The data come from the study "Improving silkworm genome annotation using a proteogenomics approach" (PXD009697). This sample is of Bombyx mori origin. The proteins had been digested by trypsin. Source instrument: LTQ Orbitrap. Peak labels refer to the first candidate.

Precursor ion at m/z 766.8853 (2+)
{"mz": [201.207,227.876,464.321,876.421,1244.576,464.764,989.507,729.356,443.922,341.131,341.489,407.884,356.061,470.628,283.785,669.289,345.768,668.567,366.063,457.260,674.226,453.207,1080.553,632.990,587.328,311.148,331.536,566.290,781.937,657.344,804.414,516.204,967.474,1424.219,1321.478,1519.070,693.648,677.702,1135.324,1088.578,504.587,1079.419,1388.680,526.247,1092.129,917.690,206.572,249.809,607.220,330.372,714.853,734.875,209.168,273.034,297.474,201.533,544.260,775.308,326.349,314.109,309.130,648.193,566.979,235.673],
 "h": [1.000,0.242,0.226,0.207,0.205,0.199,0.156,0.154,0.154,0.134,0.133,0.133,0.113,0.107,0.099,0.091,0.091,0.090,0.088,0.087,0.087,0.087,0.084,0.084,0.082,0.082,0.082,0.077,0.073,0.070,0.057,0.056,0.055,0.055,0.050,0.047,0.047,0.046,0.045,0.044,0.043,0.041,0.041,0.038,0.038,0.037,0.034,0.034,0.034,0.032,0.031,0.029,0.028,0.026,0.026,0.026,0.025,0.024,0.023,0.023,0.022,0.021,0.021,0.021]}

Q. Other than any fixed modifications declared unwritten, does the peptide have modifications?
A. Yes. The peptide carries the following: deamidation on Q4 and deamidation on N11.

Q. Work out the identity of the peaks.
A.
- 453.207: y3 +YN(+0.98)R
- 566.290: y4 +I
- 729.356: y5 +Y
- 876.421: y6 +F
- 989.507: y7 +L
- 1088.578: y8 +V
- 544.260: b5
- 657.344: b6 +L
- 804.414: b7 +F
- 967.474: b8 +Y
- 1080.553: b9 +I
- 526.247: b5-H2O

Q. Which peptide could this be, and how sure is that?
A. LDSQ(+0.98)VLFYIYN(+0.98)R [fairly high]

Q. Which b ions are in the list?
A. b5, b6, b7, b8 and b9.